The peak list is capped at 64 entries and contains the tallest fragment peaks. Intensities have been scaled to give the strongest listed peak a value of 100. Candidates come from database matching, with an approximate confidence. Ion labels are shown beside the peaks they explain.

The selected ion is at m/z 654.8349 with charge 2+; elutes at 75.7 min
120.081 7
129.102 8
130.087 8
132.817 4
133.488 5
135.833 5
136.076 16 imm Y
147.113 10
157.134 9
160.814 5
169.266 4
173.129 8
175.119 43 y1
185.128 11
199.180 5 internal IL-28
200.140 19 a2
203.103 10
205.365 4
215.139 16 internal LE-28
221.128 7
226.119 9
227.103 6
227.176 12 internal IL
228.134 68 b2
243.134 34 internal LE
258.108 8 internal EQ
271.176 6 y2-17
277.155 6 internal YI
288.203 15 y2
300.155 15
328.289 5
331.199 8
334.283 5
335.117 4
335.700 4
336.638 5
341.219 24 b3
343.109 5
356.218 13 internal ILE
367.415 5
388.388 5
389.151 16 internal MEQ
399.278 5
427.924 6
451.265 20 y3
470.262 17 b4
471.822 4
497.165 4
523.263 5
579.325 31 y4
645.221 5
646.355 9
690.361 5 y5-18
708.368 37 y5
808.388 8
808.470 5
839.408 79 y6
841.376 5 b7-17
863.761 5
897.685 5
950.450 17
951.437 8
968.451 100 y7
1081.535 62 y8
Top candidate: [+43.0058]-AILEMEQYIR, almost certain, 99%
Modifications: carbamylation on the N-terminus | Monoisotopic mass: 1307.6544 Da | Explained intensity: 71% | Backbone bonds with an ion: 8 of 9 | Protein: Non-structural maintenance of chromosomes element 1 homolog (NSMCE1, Q8WV22) | Order not shown by the fragments: A1-I2

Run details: organism=Homo sapiens. The sample: clinical group: histologically normal; time: adult; material: monocytes; extract: basic reversed-phase peptide fractionation; method: basic reversed-phase fractionation, LTQ Orbitrap Elite; fraction: 27. The digestion used trypsin. Fragment ions were generated by HCD.